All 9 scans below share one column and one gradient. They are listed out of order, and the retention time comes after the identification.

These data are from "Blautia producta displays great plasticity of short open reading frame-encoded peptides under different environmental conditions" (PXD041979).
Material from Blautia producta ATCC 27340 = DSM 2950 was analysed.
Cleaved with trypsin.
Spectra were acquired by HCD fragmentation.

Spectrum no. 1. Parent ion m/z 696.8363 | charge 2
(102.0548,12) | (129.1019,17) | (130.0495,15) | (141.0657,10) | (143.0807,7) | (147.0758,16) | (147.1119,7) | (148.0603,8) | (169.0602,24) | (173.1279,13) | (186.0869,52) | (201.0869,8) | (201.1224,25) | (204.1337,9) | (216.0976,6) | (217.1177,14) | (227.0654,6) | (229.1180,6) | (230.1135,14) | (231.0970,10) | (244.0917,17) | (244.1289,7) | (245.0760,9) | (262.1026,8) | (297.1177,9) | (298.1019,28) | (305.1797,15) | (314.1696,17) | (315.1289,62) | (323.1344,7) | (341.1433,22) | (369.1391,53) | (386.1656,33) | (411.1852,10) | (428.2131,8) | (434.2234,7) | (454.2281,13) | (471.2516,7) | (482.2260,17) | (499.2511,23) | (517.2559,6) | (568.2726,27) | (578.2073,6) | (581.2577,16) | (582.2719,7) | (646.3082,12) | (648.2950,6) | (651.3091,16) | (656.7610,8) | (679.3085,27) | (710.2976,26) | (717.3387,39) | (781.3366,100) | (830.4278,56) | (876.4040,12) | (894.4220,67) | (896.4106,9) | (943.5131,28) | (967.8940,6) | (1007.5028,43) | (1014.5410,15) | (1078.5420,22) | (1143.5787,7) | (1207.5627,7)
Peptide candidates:
1) ANEALIAEM(ox)ETGK (prob. 0.99)
Fragment assignments:
147.1119 y1
204.1337 y2
305.1797 y3
434.2234 y4
581.2577 y5
710.2976 y6
781.3366 y7
894.4220 y8
1007.5028 y9
1078.5420 y10
186.0869 b2
315.1289 b3
386.1656 b4
499.2511 b5
129.1019 y1-18
517.2559 y5-64
717.3387 y7-64
830.4278 y8-64
876.4040 y8-18
1014.5410 y10-64
1143.5787 y11-64
169.0602 b2-17
297.1177 b3-18
298.1019 b3-17
369.1391 b4-17
482.2260 b5-17
471.2516 a5
201.0869 int EA
216.0976 int NE-28
231.0970 int ET
244.0917 int NE
314.1696 int EAL
428.2131 int NEAL
102.0548 immonium E
Recorded at 45.8 min

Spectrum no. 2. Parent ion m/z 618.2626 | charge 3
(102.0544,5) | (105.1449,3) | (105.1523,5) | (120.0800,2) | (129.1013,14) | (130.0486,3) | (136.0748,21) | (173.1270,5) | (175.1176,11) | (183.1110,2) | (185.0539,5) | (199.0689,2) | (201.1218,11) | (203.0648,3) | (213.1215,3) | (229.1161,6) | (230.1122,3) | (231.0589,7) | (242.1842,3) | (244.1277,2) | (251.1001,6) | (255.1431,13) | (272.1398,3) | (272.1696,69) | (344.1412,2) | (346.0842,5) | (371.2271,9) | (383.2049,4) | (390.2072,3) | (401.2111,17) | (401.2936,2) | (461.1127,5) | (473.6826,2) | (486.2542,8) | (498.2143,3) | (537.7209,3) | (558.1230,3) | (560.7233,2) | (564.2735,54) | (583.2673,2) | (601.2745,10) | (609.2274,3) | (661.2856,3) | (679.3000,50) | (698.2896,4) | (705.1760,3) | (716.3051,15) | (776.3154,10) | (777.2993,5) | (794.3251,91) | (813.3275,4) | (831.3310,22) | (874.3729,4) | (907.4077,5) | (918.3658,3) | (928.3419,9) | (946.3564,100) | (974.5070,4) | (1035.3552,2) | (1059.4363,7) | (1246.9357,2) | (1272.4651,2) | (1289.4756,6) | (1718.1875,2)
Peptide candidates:
1) KLEDDDDDLDDYEPR (prob. 0.99)
Fragment assignments:
175.1176 y1
272.1696 y2
401.2111 y3
564.2735 y4
679.3000 y5
794.3251 y6
907.4077 y7
242.1842 b2
371.2271 b3
486.2542 b4
601.2745 b5
716.3051 b6
831.3310 b7
946.3564 b8
473.6826 b8^2+
1059.4363 b9
255.1431 y2-17
383.2049 y3-18
661.2856 y5-18
776.3154 y6-18
777.2993 y6-17
560.7233 y9-17^2+
583.2673 b5-18
698.2896 b6-18
813.3275 b7-18
928.3419 b8-18
1272.4651 b11-17
918.3658 a8
201.1218 int DL-28
203.0648 int DD-28
229.1161 int DL
231.0589 int DD
344.1412 int DDL
346.0842 int DDD
461.1127 int DDDD
102.0544 immonium E
136.0748 immonium Y
Recorded at 61.6 min

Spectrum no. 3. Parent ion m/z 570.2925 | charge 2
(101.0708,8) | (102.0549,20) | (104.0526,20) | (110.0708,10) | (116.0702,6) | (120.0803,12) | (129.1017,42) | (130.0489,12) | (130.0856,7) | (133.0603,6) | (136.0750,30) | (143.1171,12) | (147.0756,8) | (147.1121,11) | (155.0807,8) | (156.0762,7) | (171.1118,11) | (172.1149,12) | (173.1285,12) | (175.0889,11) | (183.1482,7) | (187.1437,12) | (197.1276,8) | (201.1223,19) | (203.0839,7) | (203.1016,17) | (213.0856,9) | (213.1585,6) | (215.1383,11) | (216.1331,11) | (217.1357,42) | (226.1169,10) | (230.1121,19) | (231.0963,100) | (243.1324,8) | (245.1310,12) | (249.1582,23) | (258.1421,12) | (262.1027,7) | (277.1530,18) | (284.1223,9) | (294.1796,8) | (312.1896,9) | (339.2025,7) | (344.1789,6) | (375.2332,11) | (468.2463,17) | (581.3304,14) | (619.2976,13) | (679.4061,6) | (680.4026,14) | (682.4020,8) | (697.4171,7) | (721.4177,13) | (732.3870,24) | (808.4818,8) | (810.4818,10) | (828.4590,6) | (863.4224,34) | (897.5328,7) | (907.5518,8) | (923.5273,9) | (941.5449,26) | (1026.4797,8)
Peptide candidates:
1) LYMLEDSIR (prob. 0.99)
Fragment assignments:
375.2332 y3
619.2976 y5
732.3870 y6
863.4224 y7
1026.4797 y8
277.1530 b2
249.1582 a2
102.0549 immonium E
104.0526 immonium M
136.0750 immonium Y
Recorded at 77.1 min

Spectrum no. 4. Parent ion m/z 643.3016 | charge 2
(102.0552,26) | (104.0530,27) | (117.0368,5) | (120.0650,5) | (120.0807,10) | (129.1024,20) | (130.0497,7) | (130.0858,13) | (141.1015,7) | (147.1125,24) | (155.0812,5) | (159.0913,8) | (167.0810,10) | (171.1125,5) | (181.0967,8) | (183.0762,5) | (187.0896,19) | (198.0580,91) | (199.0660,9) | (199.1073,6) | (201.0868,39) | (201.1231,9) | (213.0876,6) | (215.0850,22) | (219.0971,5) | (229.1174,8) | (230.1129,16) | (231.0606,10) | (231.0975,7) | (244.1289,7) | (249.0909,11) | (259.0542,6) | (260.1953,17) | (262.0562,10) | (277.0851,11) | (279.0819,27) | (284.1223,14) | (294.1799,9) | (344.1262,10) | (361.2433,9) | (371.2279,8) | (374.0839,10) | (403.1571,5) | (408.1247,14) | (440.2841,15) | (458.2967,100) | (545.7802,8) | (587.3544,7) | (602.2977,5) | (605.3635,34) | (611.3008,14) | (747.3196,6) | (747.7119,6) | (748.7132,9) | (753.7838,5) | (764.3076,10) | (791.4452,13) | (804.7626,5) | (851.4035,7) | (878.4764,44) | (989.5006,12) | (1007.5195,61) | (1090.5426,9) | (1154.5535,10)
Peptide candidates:
1) MM(ox)ESWFPTLK (prob. 0.90)
2) M(ox)MESWFPTLK (prob. 0.05)
Fragment assignments, taking the likeliest candidate:
147.1125 y1
260.1953 y2
361.2433 y3
458.2967 y4
605.3635 y5
791.4452 y6
878.4764 y7
1007.5195 y8
1154.5535 y9
279.0819 b2
408.1247 b3
129.1024 y1-18
130.0858 y1-17
440.2841 y4-18
587.3544 y5-18
294.1799 y5-18^2+
989.5006 y8-18
215.0850 b2-64
344.1262 b3-64
764.3076 b6-64
611.3008 parent-64^2+
171.1125 int PT-28
181.0967 int PT-18
199.1073 int PT
249.0909 int M(ox)E-28
277.0851 int M(ox)E
403.1571 int ESW
102.0552 immonium E
104.0530 immonium M
120.0807 immonium F
159.0913 immonium W
Recorded at 89.5 min

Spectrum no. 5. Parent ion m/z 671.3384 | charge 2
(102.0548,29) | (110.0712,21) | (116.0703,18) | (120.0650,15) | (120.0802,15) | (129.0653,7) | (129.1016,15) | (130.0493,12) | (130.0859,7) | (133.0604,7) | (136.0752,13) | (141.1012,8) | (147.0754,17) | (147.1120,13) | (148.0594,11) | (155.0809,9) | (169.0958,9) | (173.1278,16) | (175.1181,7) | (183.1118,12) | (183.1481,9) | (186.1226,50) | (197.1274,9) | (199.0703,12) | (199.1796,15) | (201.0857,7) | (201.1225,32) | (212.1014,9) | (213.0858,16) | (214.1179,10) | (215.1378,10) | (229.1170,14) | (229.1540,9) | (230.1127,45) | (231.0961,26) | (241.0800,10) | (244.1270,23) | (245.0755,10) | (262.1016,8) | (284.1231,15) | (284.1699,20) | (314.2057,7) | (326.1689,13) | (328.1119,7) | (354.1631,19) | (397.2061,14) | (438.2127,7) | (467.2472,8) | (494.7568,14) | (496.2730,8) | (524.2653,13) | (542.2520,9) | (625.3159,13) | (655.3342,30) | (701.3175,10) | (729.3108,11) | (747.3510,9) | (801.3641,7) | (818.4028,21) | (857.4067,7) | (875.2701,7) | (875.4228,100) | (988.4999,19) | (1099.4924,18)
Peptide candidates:
1) (pyro)-QEIIGYLEEHK (prob. 0.99)
Fragment assignments:
147.1120 y1
284.1699 y2
542.2520 y4
655.3342 y5
818.4028 y6
875.4228 y7
438.2127 y7^2+
988.4999 y8
494.7568 y8^2+
241.0800 b2
354.1631 b3
467.2472 b4
524.2653 b5
129.1016 y1-18
130.0859 y1-17
801.3641 y6-17
857.4067 y7-18
213.0858 a2
326.1689 a3
496.2730 a5
102.0548 immonium E
110.0712 immonium H
136.0752 immonium Y
Recorded at 92.1 min

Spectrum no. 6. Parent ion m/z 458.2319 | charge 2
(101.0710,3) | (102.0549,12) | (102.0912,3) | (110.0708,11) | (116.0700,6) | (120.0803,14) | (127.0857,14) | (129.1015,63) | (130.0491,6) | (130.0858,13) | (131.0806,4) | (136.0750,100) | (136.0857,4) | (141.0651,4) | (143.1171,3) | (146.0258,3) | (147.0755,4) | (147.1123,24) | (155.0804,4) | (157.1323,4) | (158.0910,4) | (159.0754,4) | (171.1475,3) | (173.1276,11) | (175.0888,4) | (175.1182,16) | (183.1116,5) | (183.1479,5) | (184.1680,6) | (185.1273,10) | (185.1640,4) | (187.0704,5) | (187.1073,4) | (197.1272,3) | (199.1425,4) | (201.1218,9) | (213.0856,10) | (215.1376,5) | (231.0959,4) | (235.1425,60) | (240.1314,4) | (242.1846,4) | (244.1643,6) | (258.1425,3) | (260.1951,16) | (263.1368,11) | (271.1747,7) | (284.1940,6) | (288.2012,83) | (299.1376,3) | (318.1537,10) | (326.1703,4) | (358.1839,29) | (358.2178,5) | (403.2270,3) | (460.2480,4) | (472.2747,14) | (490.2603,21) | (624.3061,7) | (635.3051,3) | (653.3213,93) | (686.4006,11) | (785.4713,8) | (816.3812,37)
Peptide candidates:
1) VYYSDLR (prob. 0.99)
Fragment assignments:
175.1182 y1
288.2012 y2
403.2270 y3
490.2603 y4
653.3213 y5
816.3812 y6
263.1368 b2
158.0910 y1-17
271.1747 y2-17
635.3051 y5-18
318.1537 y5-18^2+
235.1425 a2
136.0750 immonium Y
Recorded at 43.5 min

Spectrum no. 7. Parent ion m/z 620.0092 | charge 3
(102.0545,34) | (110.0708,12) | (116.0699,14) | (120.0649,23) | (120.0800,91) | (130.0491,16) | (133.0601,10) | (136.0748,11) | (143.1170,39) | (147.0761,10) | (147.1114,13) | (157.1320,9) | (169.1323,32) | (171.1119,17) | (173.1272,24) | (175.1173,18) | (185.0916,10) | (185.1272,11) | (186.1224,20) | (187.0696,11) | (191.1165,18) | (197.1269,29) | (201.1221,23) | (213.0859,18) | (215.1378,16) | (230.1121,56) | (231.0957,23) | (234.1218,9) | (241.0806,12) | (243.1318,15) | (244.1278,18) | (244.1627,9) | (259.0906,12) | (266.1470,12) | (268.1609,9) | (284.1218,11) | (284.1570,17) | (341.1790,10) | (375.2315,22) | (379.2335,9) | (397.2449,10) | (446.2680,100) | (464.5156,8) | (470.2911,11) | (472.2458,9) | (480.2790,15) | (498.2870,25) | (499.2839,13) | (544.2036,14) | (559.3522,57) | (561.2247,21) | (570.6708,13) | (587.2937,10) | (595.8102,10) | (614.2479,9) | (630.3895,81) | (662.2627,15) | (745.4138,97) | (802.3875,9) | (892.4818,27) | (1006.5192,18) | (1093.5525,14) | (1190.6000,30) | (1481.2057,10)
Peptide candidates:
1) GLPVSLTPSNFDALATVR (prob. 0.99)
Fragment assignments:
175.1173 y1
375.2315 y3
446.2680 y4
559.3522 y5
630.3895 y6
745.4138 y7
892.4818 y8
1006.5192 y9
1093.5525 y10
1190.6000 y11
595.8102 y11^2+
171.1119 b2
268.1609 b3
587.2937 y11-17^2+
143.1170 a2
157.1320 int AL-28
169.1323 int PV-28
173.1272 int SL-28
185.0916 int PS
185.1272 int AL
187.0696 int DA
197.1269 int PV
201.1221 int SL
215.1378 int LT
266.1470 int PVS-18
284.1570 int PVS
498.2870 int PVSLT
561.2247 int PSNFD
120.0800 immonium F
Recorded at 108.6 min

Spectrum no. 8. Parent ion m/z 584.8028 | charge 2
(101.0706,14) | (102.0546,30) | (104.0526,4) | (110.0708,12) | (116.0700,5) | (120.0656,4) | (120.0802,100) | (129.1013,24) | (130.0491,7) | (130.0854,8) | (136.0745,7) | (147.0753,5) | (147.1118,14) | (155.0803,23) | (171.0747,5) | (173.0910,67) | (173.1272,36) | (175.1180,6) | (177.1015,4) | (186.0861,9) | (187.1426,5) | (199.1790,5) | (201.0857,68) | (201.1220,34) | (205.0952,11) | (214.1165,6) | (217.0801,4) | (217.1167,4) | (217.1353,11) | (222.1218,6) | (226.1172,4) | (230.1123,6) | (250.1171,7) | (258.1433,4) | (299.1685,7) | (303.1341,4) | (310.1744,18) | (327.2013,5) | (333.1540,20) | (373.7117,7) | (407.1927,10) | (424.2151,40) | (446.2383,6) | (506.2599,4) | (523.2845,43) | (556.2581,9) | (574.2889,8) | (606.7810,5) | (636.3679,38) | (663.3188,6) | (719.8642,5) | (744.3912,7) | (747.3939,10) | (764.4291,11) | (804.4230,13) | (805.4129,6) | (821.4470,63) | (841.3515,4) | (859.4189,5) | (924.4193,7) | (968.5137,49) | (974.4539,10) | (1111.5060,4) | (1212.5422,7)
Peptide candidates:
1) AEFGQIVNYK (prob. 0.99)
Fragment assignments:
147.1118 y1
310.1744 y2
424.2151 y3
523.2845 y4
636.3679 y5
764.4291 y6
821.4470 y7
968.5137 y8
201.0857 b2
859.4189 b8
129.1013 y1-18
130.0854 y1-17
407.1927 y3-17
506.2599 y4-17
747.3939 y6-17
804.4230 y7-17
173.0910 a2
177.1015 int FG-28
186.0861 int GQ
205.0952 int FG
214.1165 int VN
299.1685 int GQI
327.2013 int IVN
333.1540 int FGQ
446.2383 int FGQI
101.0706 immonium Q
102.0546 immonium E
120.0802 immonium F
136.0745 immonium Y
Probably co-isolated: TVILITHDDGIAEQAR [z=3] - y1 175.1180, b2 201.1220, y5 574.2889, y7 744.3912, y9 974.4539, y10 1111.5060
Recorded at 63.5 min

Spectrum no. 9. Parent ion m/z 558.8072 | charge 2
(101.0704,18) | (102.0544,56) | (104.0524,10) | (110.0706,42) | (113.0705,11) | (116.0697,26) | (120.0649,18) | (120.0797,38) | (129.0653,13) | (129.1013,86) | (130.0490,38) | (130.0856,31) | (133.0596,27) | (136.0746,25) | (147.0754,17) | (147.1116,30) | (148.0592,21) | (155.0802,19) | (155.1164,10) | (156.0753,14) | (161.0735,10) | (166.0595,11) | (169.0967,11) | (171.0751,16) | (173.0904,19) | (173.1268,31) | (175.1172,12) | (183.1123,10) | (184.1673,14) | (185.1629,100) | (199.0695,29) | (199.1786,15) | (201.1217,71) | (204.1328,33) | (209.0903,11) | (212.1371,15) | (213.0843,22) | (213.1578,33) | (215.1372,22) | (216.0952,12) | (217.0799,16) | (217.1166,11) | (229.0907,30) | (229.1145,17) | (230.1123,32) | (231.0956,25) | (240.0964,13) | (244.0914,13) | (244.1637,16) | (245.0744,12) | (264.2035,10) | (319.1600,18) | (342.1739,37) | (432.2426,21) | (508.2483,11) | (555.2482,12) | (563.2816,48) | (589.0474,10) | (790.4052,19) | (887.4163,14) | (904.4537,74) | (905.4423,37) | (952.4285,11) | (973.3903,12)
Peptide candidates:
1) LVNNIMLDGK (prob. 0.99)
Fragment assignments:
147.1116 y1
204.1328 y2
319.1600 y3
432.2426 y4
563.2816 y5
790.4052 y7
904.4537 y8
213.1578 b2
129.1013 y1-18
130.0856 y1-17
887.4163 y8-17
185.1629 a2
342.1739 int NNI
104.0524 immonium M
Recorded at 61.9 min